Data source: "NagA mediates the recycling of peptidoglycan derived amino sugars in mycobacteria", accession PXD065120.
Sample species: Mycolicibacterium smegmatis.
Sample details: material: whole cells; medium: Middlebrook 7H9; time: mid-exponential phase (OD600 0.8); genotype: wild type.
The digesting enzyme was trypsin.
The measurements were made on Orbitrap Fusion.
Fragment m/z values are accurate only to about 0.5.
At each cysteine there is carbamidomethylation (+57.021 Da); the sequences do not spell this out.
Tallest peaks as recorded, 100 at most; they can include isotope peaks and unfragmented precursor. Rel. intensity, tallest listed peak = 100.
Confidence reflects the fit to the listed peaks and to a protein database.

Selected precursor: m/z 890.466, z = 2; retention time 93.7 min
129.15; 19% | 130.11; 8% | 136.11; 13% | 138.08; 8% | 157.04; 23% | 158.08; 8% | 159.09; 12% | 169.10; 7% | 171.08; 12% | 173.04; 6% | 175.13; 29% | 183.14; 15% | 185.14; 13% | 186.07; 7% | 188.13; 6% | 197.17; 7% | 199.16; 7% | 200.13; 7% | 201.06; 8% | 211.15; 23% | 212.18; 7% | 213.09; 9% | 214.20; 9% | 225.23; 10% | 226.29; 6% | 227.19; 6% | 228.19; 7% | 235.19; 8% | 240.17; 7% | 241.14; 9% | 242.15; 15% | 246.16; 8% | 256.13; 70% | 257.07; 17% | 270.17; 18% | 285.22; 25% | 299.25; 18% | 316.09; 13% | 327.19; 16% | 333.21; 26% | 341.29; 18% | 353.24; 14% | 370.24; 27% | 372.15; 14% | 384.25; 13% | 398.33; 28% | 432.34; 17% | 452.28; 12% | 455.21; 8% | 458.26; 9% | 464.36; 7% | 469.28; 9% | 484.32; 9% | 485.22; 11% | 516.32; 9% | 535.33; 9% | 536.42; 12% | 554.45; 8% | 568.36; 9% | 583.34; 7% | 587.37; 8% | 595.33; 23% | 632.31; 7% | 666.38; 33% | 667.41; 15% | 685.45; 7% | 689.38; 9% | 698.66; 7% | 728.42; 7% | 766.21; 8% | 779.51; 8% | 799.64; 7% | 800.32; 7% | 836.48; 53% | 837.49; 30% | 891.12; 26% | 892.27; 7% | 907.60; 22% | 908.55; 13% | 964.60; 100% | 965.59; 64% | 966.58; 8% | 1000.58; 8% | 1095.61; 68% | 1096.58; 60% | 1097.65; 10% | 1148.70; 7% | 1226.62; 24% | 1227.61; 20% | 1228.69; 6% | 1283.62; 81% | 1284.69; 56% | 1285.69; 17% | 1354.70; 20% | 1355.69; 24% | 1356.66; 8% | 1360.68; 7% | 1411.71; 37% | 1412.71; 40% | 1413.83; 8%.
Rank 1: VGVLGAGMMGAGIAYVSAR [confident]
Mods: none
Formula: C77H130N22O22S2
Theoretical neutral mass: 1778.9171 Da
Explained intensity: 59%
Bond coverage: 17 of 18
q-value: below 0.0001
From protein: 3-hydroxyacyl-CoA dehydrogenase (MSMEG_5720, A0R465)
Location: 328-346
Organism: Mycolicibacterium smegmatis
Neutral mass: 1778.917 Da
Fragment matches: [(964.60, "y_10"), (1283.62, "y_13"), (256.13, "b_3"), (1095.61, "y_11"), (965.59, "y_10 M+1"), (1096.58, "y_11 M+1"), (1284.69, "y_13 M+1"), (836.48, "y_8"), (1412.71, "y_15 M+1"), (1411.71, "y_15"), (666.38, "y_6"), (837.49, "y_8 M+1"), (175.13, "y_1"), (398.33, "a_5"), (333.21, "y_3"), (1226.62, "y_12"), (595.33, "y_5"), (157.04, "b_2"), (907.60, "y_9"), (1227.61, "y_12 M+1"), (1354.70, "y_14"), (129.15, "a_2"), (341.29, "a_4"), (432.34, "y_4"), (908.55, "y_9 M+1"), (136.11, "imm(Y)"), (536.42, "b_7-H2O"), (469.28, "a_6"), (246.16, "y_2"), (779.51, "y_7"), (554.45, "b_7"), (685.45, "b_8")]